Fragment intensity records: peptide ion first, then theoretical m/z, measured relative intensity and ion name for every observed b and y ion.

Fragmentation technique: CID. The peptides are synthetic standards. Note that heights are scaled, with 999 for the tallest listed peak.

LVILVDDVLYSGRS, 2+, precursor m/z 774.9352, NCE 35
    262.1510 11 y2+
    319.1725 91 y3+
    326.2438 93 b3+
    406.2045 250 y4+
    439.3279 96 b4+
    448.7273 1 y8++
    506.2407 1 y9++
    538.3963 125 b5+
    569.2678 506 y5+
    612.3170 2 y11++
    653.4232 50 b6+
    668.8590 130 y12++
    682.3519 216 y6+
    718.3932 24 y13++
    722.4139 999 b13++
    768.4502 1 b7+
    781.4203 27 y7+
    867.5186 198 b8+
    896.4472 68 y8+
    980.6027 378 b9+
    1011.4742 331 y9+
    1110.5426 174 y10+
    1143.6660 232 b10+
    1223.6266 111 y11+
    1230.6980 86 b11+
    1287.7195 10 b12+
    1336.7107 61 y12+
    1435.7792 1 y13+

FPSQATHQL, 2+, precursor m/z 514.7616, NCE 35
    245.1284 162 b2+
    260.1605 71 y2+
    285.1557 6 y5++
    332.1605 42 b3+
    349.1850 16 y6++
    385.1850 88 b7++
    392.7010 44 y7++
    397.2194 113 y3+
    441.2274 735 y8++
    449.2143 999 b8++
    460.2191 54 b4+
    498.2671 154 y4+
    531.2562 38 b5+
    569.3042 210 y5+
    632.3038 31 b6+
    697.3628 59 y6+
    769.3628 327 b7+
    784.3948 380 y7+
    881.4476 65 y8+
    897.4213 8 b8+

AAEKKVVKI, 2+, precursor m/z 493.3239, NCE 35
    143.0815 9 b2+
    260.1969 59 y2+
    272.1241 16 b3+
    314.1949 1 b6++
    357.7654 19 y6++
    359.2653 27 y3+
    363.7291 4 b7++
    400.2191 14 b4+
    422.2867 45 y7++
    427.7766 999 b8++
    457.8053 80 y8++
    458.3337 80 y4+
    528.3140 20 b5+
    586.4286 59 y5+
    627.3824 45 b6+
    714.5236 57 y6+
    726.4509 195 b7+
    843.5662 25 y7+
    854.5458 7 b8+
    914.6033 1 y8+

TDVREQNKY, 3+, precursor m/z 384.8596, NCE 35
    182.0812 13 y1+
    212.6132 1 y3++
    217.0819 126 b2+
    236.6293 6 b4++
    276.6425 1 y4++
    301.1506 5 b5++
    310.1761 5 y2+
    316.1503 6 b3+
    341.1638 1 y5++
    365.1799 4 b6++
    419.2143 97 y6++
    422.2014 1 b7++
    424.2191 13 y3+
    468.7485 999 y7++
    472.2514 1 b4+
    486.2489 15 b8++
    526.2620 435 y8++
    552.2776 3 y4+
    601.2940 1 b5+
    681.3203 4 y5+
    729.3526 1 b6+
    837.4213 1 y6+
    843.3955 2 b7+

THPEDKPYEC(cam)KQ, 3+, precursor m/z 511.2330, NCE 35
    147.0764 2 y1+
    218.1047 1 y3++
    233.1082 1 b4++
    239.1139 151 b2+
    275.1714 2 y2+
    336.1666 1 b3+
    354.6692 1 b6++
    364.1576 1 y5++
    403.1956 1 b7++
    412.6840 17 y6++
    435.2020 8 y3+
    465.2092 3 b4+
    476.7315 6 y7++
    484.7273 3 b8++
    534.2449 14 y8++
    549.2485 4 b9++
    564.2446 3 y4+
    580.2361 4 b5+
    598.7662 3 y9++
    647.2926 999 y10++
    693.3113 44 b11++
    708.3311 6 b6+
    715.8221 1 y11++
    727.3079 2 y5+
    824.3607 15 y6+
    952.4557 4 y7+
    968.4472 1 b8+
    1067.4827 4 y8+
    1097.4899 1 b9+
    1196.5253 1 y9+

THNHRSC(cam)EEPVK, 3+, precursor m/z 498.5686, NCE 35
    147.1128 47 y1+
    172.1206 5 y3++
    177.0820 5 b3++
    239.1139 308 b2+
    246.1812 21 y2+
    301.1632 20 y5++
    323.6620 44 b5++
    343.2340 202 y3+
    353.1568 147 b3+
    367.1781 35 b6++
    424.6945 53 y7++
    472.2766 313 y4+
    490.2157 242 b4+
    511.7147 129 b8++
    571.2746 372 y9++
    576.2360 626 b9++
    601.3192 40 y5+
    624.7624 367 b10++
    628.2960 999 y10++
    646.3168 77 b5+
    674.2966 786 b11++
    696.8255 19 y11++
    733.3488 12 b6+
    761.3498 25 y6+
    848.3818 31 y7+
    893.3795 5 b7+
    1004.4830 1 y8+
    1141.5419 1 y9+
    1151.4647 8 b9+

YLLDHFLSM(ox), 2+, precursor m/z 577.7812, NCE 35
    166.0532 48 y1+
    253.0853 501 y2+
    277.1547 249 b2+
    366.1693 41 y3+
    383.1654 1 y6++
    390.2387 31 b3+
    395.2001 1 b6++
    439.7075 53 y7++
    451.7422 1 b7++
    495.2582 13 b8++
    496.2495 18 y8++
    505.2657 23 b4+
    513.2377 60 y4+
    642.3246 47 b5+
    650.2966 49 y5+
    765.3236 160 y6+
    789.3930 94 b6+
    878.4077 735 y7+
    902.4771 999 b7+
    989.5091 317 b8+
    991.4918 37 y8+

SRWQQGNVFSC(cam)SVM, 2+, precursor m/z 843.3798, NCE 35
    244.1404 12 b2+
    249.1267 8 y2+
    336.1588 14 y3+
    429.2043 3 b7++
    430.2197 22 b3+
    496.1894 62 y4+
    552.2727 21 b9++
    558.2783 99 b4+
    583.2214 129 y5+
    675.8040 58 b11++
    686.3369 164 b5+
    719.3201 202 b12++
    730.2899 286 y6+
    743.3583 63 b6+
    768.8542 999 b13++
    829.3583 80 y7+
    857.4012 124 b7+
    943.4012 15 y8+
    956.4697 441 b8+
    1000.4227 73 y9+
    1103.5381 401 b9+
    1128.4812 62 y10+
    1190.5702 136 b10+
    1256.5398 24 y11+
    1350.6008 108 b11+
    1437.6328 41 b12+
    1442.6191 52 y12+
    1536.7012 9 b13+